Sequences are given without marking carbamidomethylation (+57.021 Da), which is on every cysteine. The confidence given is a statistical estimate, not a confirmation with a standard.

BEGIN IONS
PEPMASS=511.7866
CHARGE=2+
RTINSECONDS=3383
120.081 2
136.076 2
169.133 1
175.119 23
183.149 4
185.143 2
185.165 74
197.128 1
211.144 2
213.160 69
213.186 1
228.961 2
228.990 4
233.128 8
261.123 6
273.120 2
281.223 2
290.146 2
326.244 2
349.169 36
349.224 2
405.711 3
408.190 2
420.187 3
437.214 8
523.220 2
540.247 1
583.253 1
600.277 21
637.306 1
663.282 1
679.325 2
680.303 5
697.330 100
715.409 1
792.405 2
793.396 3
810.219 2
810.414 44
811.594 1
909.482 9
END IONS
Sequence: IVLPYFDR [near certain]
Modifications: none; Matched intensity: 95%; Cleavages seen: 7 of 7; Precursor neutral mass: 1021.559 Da; Residues the ladder does not order: none
Ion assignments: y5 (697.330), a2 (185.165), b2 (213.160), y6 (810.414), y5 2+ (349.169), y1 (175.119), y4 (600.277), y7 (909.482), y3 (437.214), internal PY-CO (233.128), internal PY (261.123), y5-NH3 (680.303), internal LP-CO (183.149), y6 2+ (405.711), y6-NH3 (793.396), y3-NH3 (420.187), y6-H2O (792.405), internal LP (211.144), internal PYFD (523.220), b3 (326.244), y2 (290.146), immonium Y (136.076), y2-NH3 (273.120), internal PYF (408.190), immonium F (120.081), y5-H2O (679.325), y4-NH3 (583.253)

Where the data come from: Experimental condition: organism: Metallosphaera javensis; material: whole cells; treatment: none (host monoculture). Digestion was done with trypsin. Spectra were recorded on Orbitrap Exploris 480 using HCD fragmentation.